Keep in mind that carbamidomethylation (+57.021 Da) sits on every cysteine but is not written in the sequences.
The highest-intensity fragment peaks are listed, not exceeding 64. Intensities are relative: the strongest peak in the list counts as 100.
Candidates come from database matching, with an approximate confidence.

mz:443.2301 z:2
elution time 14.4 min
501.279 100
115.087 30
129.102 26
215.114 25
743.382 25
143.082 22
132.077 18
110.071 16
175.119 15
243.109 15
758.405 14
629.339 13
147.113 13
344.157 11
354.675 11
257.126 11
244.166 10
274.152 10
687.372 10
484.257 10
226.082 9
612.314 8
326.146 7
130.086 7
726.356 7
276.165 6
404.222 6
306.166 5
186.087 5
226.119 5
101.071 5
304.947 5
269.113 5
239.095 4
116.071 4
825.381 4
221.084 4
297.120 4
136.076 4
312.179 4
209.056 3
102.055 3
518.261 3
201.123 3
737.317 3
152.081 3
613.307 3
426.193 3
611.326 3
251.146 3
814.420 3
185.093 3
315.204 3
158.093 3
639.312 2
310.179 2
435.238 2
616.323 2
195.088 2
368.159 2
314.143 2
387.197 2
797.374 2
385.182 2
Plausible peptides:
* AANQPQTR | firm
Mass error: -0.9 ppm; Bonds covered: 7 of 7; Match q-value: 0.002; Precursor neutral mass: 884.446 Da; Peptide ends: one end was not made by the enzyme; Residues the ladder does not order: none
Explained peaks:
y1	175.12
y2	276.17
y3	404.22
y4	501.28
y4++	251.15
y5	629.34
y6	743.38
y7	814.42
b2	143.08
b3	257.13
b4	385.18
y1-NH3	158.09
y3-NH3	387.20
y4-NH3	484.26
y5-H2O	611.33
y5-NH3	612.31
y5-H2O++	306.17
y6-NH3	726.36
b4-NH3	368.16
a2	115.09
internal AN	186.09
internal NQ-CO	215.11
internal QP	226.12
internal NQ	243.11
Q immonium	101.07

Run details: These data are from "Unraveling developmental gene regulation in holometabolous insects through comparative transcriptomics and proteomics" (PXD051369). Sample: Bombyx mori. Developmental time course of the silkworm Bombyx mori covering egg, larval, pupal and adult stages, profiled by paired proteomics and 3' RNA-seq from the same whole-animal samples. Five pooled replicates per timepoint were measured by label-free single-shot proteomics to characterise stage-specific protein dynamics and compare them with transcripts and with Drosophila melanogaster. The sample: material: whole animal; time: egg, freshly laid (white); stage: egg. The sample was digested using trypsin. The instrument was Orbitrap Exploris 480, and the fragmentation method was HCD.